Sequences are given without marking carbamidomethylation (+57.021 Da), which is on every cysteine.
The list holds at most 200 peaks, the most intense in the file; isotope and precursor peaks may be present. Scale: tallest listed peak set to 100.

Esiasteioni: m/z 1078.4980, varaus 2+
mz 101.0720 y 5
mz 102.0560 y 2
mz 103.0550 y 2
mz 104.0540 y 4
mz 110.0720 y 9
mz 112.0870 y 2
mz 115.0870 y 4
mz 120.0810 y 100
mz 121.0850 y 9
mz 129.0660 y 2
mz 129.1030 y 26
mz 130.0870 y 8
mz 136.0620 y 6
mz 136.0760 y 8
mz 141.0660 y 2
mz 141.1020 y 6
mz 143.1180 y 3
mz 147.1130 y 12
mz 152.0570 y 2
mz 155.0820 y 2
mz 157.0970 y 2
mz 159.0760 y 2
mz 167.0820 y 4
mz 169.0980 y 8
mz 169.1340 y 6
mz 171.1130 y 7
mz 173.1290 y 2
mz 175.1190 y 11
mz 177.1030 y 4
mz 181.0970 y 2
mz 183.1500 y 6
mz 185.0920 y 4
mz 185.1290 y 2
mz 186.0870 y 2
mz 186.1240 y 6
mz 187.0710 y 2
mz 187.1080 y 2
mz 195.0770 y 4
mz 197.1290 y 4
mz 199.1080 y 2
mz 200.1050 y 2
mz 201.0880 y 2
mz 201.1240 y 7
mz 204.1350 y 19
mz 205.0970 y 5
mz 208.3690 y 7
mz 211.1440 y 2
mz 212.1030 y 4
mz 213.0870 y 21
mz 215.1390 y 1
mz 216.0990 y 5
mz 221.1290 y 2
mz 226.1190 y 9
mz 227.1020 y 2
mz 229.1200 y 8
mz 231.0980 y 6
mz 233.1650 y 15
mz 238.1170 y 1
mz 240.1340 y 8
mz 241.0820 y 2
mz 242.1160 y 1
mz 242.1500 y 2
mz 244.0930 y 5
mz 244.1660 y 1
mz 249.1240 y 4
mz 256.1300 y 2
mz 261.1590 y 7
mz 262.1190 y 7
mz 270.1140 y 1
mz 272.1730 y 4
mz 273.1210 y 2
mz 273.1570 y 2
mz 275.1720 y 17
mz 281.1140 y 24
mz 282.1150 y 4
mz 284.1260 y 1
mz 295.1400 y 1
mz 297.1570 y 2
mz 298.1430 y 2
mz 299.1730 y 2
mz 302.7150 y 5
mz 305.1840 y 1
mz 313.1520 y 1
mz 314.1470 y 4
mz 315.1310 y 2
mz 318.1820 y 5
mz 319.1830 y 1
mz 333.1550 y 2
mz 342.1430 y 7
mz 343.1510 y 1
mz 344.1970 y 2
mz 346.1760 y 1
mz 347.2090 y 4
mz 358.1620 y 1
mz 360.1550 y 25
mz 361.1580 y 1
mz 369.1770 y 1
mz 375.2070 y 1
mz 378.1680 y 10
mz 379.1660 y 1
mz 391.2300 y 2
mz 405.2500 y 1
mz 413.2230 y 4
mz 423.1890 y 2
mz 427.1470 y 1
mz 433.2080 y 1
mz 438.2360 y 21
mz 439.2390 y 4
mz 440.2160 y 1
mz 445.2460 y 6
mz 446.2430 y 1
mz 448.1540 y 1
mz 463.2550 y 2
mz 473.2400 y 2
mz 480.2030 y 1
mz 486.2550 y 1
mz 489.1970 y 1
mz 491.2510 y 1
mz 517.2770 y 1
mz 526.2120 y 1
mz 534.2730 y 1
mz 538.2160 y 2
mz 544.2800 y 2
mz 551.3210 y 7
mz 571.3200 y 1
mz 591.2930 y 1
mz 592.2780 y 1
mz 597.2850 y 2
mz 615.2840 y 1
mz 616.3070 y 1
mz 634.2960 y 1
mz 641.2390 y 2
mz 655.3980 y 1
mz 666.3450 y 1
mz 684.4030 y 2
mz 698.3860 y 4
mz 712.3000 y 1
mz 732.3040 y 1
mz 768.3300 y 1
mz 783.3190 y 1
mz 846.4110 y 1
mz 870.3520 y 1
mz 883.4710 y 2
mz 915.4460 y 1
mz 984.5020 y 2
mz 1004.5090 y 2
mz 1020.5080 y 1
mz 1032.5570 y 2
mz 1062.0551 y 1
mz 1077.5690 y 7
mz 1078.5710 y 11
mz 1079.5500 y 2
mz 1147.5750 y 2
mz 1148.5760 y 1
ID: ETFIANEGM[+15.9949]YTGQFIYAGK
Posterior probability: 90%
Modified residues: oxidation on M9
Molecular formula: C98H142N22O31S
Theoretical neutral mass: 2154.9932 Da
Mass error: -5.5 ppm
Share of listed intensity explained: 54%
Backbone bonds with an ion: 11 of 18
Taxon: Neurospora crassa
Residues the ladder does not order: E1-T2, A5-M9, Y10-T11, G12-Q13
Interpreted peaks:
  120.0810 imm F
  129.1030 y1-H2O
  360.1550 b3-H2O
  438.2360 y4
  213.0870 b2-H2O
  204.1350 y2
  275.1720 y3
  233.1650 internal FI-CO
  147.1130 y1
  378.1680 b3
  121.0850 imm F+i
  136.0760 imm Y
  130.0870 y1-NH3
  551.3210 y5
  261.1590 internal FI
  186.1240 y2-H2O
  231.0980 b2
  101.0720 imm Q
  244.0930 internal NE
  216.0990 internal NE-CO
  249.1240 internal TF
  698.3860 y6
  439.2390 y4+i
  104.0540 imm M
  102.0560 a1
  186.0870 internal AN
  129.0660 internal AG
  883.4710 y8
  315.1310 internal ANE
  185.1290 internal IA
  473.2400 b4-H2O
  544.2800 b5-H2O
  299.1730 internal IAN
  463.2550 a4
  141.0660 internal TG-H2O
  221.1290 internal TF-CO
  159.0760 internal TG
  333.1550 internal GQF
  187.0710 internal EG
  1147.5750 y10
  187.1080 y2-NH3
  1148.5760 y10+i
  361.1580 b3-H2O+i
  491.2510 b4
  446.2430 internal FIAN
  448.1540 internal NEGM[+15.9949]

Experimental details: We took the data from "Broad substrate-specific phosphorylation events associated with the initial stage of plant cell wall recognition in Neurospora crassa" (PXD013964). The sample derives from Neurospora crassa. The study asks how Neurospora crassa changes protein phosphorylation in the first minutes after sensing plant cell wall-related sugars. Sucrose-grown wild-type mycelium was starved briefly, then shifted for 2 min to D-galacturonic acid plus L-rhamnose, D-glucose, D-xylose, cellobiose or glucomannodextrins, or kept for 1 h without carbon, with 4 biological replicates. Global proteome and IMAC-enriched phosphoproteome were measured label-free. The sample was digested using trypsin. Note that the instrument was Q Exactive.